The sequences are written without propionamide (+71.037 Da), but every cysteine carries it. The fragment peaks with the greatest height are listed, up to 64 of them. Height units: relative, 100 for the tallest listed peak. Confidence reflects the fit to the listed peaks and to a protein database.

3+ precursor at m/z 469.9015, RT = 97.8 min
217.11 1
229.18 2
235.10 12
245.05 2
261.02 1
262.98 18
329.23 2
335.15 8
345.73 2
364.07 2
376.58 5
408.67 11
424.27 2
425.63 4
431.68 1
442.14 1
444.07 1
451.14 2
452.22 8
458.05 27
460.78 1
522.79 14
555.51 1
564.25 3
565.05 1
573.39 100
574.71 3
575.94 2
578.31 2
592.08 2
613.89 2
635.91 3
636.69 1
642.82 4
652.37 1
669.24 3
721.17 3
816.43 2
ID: DFTDLFPDKGPR
Assignment confidence: 0.99
Formula: C64H94N16O20
Calculated monoisotopic mass: 1406.6830 Da
Share of listed intensity explained: 67%
Bond coverage: 5 of 11
Measured neutral mass: 1406.683 Da
Residues whose order the peaks leave open: D1-F2, D4-L5, P7-K9, G10-R12
Fragment assignments:
| m/z | ion |
|---|---|
| 235.10 | a2 |
| 245.05 | b2-18 |
| 262.98 | b2 |
| 329.23 | y3 |
| 335.15 | y6^2+ |
| 408.67 | y7^2+ |
| 451.14 | a4 |
| 522.79 | y9^2+ |
| 573.39 | y10^2+ |
| 669.24 | y6 |
| 721.17 | b6-18 |

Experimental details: The biological source of the sample is Desulfovibrio falkowii. Experimental condition: strain: G11 (DSM 7057); material: cells; medium: heterotrophic (acetate/H2/CO2/sulphate); time: late exponential phase. The proteins had been digested by trypsin. MS/MS on LTQ Orbitrap, fragmentation by CID. Fragment masses are of low resolution, good to about 0.5 m/z.